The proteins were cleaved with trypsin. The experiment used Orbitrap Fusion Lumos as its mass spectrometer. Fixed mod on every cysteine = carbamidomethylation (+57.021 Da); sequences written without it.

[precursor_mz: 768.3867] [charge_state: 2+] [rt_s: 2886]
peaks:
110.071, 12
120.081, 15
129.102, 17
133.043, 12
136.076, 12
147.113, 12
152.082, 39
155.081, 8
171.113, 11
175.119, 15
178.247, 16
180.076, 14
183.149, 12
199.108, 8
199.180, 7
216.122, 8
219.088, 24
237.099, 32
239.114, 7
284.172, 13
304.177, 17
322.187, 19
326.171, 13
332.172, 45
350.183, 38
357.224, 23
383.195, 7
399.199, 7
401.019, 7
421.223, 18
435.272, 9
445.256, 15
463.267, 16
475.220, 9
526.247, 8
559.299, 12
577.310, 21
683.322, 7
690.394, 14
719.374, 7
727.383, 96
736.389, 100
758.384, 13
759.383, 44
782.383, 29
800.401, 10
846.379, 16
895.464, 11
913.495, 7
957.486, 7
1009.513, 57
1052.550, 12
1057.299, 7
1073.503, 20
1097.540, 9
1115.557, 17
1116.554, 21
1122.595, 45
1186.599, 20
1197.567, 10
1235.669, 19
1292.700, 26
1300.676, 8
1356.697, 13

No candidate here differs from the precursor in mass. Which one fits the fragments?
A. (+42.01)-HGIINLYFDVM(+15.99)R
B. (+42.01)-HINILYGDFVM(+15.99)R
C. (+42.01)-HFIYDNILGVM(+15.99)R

Option A. In terms of matched b and y ions, the counts are 14 for A, 6 for B and 5 for C.

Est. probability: 85%
Peak assignments: 175.119 y(1) | 421.223 y(3) | 683.322 y(5) | 846.379 y(6) | 1073.503 y(8) | 1186.599 y(9) | 1356.697 y(11) | 180.076 b(1) | 237.099 b(2) | 350.183 b(3) | 463.267 b(4) | 577.310 b(5) | 690.394 b(6) | 1115.557 b(9) | 357.224 y(3)-CH4SO | 782.383 y(6)-CH4SO | 895.464 y(7)-CH4SO | 1009.513 y(8)-CH4SO | 1122.595 y(9)-CH4SO | 1292.700 y(11)-CH4SO | 219.088 b(2)-H2O | 332.172 b(3)-H2O | 445.256 b(4)-H2O | 559.299 b(5)-H2O | 1097.540 b(9)-H2O | 152.082 a(1) | 322.187 a(3) | 435.272 a(4) | 736.389 prec-CH4SO(2+) | 759.383 prec-H2O(2+) | 171.113 GI internal | 110.071 immonium H | 120.081 immonium F | 136.076 immonium Y | 1116.554 b(9) 13C